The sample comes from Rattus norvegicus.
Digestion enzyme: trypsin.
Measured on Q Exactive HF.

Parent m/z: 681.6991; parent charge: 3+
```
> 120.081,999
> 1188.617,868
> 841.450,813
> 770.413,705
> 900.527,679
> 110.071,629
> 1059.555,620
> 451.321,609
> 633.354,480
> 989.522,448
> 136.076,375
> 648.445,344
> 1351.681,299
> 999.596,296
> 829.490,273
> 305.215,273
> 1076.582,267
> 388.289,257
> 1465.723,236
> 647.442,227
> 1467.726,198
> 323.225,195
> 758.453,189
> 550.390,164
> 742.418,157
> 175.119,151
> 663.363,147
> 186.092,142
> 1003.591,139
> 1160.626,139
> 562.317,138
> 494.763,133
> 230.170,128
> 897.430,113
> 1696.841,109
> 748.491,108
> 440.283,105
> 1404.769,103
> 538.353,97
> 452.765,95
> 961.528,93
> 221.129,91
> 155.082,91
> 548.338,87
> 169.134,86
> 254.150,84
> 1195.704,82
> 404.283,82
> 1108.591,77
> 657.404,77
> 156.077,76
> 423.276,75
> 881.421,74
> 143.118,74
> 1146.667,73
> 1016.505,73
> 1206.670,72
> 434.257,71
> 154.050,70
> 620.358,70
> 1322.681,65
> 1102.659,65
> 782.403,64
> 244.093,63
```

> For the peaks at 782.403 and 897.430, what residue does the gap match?
Observed difference: 115.027. Matching residue: aspartate (D). Residue mass: 115.027.

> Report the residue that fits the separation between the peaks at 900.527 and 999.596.
The distance between the peaks is 99.069, which fits the residue mass of valine (V), 99.068.

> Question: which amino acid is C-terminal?
Arginine, written R.

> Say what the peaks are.
175.12 [y1 +R], 657.40 [y6], 758.45 [y7 +T], 829.49 [y8 +A], 900.53 [y9 +A], 999.60 [y10 +V], 1146.67 [y11 +F], 782.40 [b4], 897.43 [b5 +D], 663.36 [internal DK(tmtpro)D], 120.08 [immonium F], 305.22 [whole tag]

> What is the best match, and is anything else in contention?
SM(ox)DK(tmtpro)DFVAATIQAIGR
Conf.: 0.99
Competing matches: none

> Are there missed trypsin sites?
Yes, 1: after K4.

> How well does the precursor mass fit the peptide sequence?
Theoretical m/z = 681.7003, thus error = -1.8 ppm.

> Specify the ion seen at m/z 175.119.
The annotation at m/z 175.119 is y1, which stands for the last residue (R), charge 1+.

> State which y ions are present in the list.
y1, y6, y7, y8, y9, y10 and y11.